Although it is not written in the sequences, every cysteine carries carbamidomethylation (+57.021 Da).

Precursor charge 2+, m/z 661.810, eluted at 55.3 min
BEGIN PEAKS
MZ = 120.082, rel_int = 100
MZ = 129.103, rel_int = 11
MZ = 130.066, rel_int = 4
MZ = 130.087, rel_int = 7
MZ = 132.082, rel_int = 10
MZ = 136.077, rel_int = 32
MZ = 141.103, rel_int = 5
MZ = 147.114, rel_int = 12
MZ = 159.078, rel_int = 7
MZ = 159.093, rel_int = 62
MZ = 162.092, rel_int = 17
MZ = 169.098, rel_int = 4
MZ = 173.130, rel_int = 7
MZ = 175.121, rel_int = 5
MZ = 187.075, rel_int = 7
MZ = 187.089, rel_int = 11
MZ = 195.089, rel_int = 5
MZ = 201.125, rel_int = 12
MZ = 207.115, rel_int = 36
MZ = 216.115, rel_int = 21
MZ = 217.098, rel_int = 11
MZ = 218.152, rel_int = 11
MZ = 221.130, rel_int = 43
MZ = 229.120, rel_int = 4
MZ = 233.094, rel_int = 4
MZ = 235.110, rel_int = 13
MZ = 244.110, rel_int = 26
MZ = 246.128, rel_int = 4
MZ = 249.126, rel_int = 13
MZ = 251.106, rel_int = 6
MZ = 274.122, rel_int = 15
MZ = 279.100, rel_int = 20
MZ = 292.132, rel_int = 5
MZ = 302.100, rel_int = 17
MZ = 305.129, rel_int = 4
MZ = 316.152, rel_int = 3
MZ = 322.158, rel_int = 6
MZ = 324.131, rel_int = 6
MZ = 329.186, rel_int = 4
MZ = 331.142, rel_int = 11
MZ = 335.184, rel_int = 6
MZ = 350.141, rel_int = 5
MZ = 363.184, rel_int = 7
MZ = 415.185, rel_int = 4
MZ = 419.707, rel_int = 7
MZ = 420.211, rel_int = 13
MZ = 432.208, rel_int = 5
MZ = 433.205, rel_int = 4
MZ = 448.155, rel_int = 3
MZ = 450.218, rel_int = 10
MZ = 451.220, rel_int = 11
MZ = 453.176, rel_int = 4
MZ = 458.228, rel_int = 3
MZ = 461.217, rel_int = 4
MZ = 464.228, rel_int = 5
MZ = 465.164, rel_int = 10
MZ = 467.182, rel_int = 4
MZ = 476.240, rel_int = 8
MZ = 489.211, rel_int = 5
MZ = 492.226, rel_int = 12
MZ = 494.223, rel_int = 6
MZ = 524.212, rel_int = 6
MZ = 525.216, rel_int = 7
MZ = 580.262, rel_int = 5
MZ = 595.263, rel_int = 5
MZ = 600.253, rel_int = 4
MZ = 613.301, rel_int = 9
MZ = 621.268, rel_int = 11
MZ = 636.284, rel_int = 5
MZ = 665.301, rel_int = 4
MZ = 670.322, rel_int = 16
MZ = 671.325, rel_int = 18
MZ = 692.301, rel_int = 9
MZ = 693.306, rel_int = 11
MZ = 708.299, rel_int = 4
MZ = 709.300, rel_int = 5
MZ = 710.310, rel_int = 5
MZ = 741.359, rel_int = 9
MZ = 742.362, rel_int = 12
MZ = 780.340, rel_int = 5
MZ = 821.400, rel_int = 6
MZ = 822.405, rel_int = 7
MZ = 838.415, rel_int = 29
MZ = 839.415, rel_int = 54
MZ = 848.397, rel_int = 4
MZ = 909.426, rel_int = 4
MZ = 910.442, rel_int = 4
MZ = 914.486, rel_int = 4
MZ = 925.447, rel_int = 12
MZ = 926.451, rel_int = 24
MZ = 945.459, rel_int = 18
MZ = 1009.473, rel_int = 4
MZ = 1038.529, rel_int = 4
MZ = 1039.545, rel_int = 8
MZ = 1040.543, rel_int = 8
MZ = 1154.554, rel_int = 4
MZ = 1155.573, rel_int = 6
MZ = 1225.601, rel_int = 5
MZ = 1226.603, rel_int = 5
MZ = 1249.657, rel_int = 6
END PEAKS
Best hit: TFEPNNYFYK, 0.90
Calculated mass: 1321.5979 Da | Share of listed intensity explained: 22% | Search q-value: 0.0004 | Measured neutral mass: 1321.605 Da | Order not shown by the fragments: T1-F2, N5-Y9
Explained peaks: 147.114 is y1+, 848.397 is y6+, 945.459 is y7+, 249.126 is b2+, 129.103 is y1-H2O+, 130.087 is y1-NH3+, 221.130 is a2+, 489.211 is internal PNNY, 120.082 is Imm-F, 136.077 is Imm-Y

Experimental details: Digestion of the proteins employed trypsin. Spectra were acquired by HCD fragmentation; the instrument was Orbitrap Fusion Lumos.